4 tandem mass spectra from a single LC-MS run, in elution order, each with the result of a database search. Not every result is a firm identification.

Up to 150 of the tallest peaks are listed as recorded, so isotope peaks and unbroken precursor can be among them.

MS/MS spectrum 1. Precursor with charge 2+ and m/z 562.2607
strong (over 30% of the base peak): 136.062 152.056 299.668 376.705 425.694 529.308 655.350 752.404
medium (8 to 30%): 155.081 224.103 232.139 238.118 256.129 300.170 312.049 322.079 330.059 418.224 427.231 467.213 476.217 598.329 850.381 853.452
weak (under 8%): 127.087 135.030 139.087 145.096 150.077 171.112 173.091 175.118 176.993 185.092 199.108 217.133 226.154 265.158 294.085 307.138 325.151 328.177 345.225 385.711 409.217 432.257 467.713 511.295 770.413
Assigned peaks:
- y5, 529.308
- y8(2+), 425.694
- y8-H3PO4, 752.404
- y6-H3PO4(2+), 299.668
- y8-H3PO4(2+), 376.705
- y7-H3PO4, 655.350
- b2-H2O, 155.081
- b3-H2O, 256.129
- y8, 850.381
- y9-H2O(2+), 467.213
- y9(2+), 476.217
- int(PGS[+79.9663]), 322.079
- y6-H3PO4, 598.329
- y9-H3PO4(2+), 427.231
- y6-H3PO4(2+) 13C, 300.170
- y9-H3PO4, 853.452
- y2, 232.139
- int(PS), 185.092
- y7-H3PO4(2+), 328.177
- y3, 345.225
- a2, 145.096
- b2, 173.091
- y1, 175.118
- y4, 432.257
- y9-H2O(2+) 13C, 467.713
- y5-H2O, 511.295
- int(LG), 171.112
- y5(2+), 265.158
- int(TP), 199.108
Candidate: ATTPGS[+79.9663]PSLGR (confidence 0.99)
Calculated mass: 1122.5071 Da
Precursor error: -0.2 ppm
Explained intensity: 75%
Stretches of unproven order: A1-T2, P4-S6

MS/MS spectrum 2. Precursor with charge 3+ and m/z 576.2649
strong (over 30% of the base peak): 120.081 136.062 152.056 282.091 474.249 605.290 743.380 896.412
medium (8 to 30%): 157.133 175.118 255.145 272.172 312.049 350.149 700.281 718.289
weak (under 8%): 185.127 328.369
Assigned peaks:
- y4, 474.249
- y5, 605.290
- F immonium, 120.081
- y8, 896.412
- b7-H2O, 700.281
- y2, 272.172
- b7, 718.289
- y1, 175.118
- y2-NH3, 255.145
Candidate: HS[+79.9663]VIGGSLGSFMAMPR (confidence 0.90)
Calculated mass: 1725.7732 Da
Precursor error: -0.2 ppm
Explained intensity: 48%
Stretches of unproven order: H1-S7, G9-F11, A13-M14

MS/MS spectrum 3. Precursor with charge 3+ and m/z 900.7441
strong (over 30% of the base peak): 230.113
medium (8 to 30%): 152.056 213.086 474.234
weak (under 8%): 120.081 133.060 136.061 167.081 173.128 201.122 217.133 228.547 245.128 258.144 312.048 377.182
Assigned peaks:
- y2, 230.113
- y4, 474.234
- y2-NH3, 213.086
- int(PF-CO), 217.133
- b2, 201.122
- int(PF), 245.128
- y3, 377.182
- a2, 173.128
- y1, 133.060
- F immonium, 120.081
- b3, 258.144
Candidate: SLGSVS[+79.9663]PSSSGFSSPHSGSTISIPFPN (confidence 0.20) / SLGSVSPSSSGFSS[+79.9663]PHSGSTISIPFPN (confidence 0.10) / SLGS[+79.9663]VSPSSSGFSSPHSGSTISIPFPN (confidence 0.05)
Too few site-determining ions to place the modification firmly.

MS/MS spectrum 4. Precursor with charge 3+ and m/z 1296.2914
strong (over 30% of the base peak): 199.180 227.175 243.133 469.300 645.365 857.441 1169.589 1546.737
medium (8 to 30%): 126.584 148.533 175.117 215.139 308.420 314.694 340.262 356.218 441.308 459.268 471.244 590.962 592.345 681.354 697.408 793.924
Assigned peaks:
- b2, 227.175
- a2, 199.180
- y7, 645.365
- y13-H3PO4, 1169.589
- y9, 857.441
- int(LE), 243.133
- y30(2+), 1546.737
- b4, 469.300
- int(LELD), 471.244
- int(LE-CO), 215.139
- int(ILE), 356.218
- a4, 441.308
- b6, 697.408
- y5, 459.268
- b3, 340.262
- y1, 175.117
Candidate: LILELDPTFEPIPTHM[+15.9949]NALGSQANGSVS[+79.9663]PDSVGGGLR selected as M+1 (confidence 0.70) / LILELDPTFEPIPTHM[+15.9949]NALGSQANGS[+79.9663]VSPDSVGGGLR selected as M+1 (confidence 0.15)
Too few site-determining ions to place the modification firmly.

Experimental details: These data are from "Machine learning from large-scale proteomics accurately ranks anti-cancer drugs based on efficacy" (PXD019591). Species sampled: Homo sapiens. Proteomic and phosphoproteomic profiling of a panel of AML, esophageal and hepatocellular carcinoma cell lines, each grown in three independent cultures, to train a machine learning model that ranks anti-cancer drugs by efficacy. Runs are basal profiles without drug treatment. Experimental condition: material: cancer cell line. The digesting enzyme was trypsin. Data acquired on Q Exactive Plus.